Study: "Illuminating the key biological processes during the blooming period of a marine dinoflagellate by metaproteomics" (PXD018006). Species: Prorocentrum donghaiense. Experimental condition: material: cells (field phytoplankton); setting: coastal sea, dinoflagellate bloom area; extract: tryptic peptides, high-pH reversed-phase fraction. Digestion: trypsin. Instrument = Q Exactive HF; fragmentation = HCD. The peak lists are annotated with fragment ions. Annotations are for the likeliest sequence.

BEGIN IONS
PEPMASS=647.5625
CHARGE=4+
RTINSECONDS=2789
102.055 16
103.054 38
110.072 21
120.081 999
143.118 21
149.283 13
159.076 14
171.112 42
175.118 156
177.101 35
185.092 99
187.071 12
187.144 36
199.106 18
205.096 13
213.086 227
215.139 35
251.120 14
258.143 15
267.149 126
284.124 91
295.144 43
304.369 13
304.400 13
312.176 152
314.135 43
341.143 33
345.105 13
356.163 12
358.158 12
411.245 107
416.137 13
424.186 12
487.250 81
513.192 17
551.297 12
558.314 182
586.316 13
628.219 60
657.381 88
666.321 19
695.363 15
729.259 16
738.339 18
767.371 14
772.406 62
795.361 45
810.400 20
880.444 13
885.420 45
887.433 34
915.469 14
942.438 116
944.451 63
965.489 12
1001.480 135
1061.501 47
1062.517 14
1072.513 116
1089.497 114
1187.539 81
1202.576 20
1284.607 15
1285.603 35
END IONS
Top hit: no confident match
Neutral mass: 2586.221 Da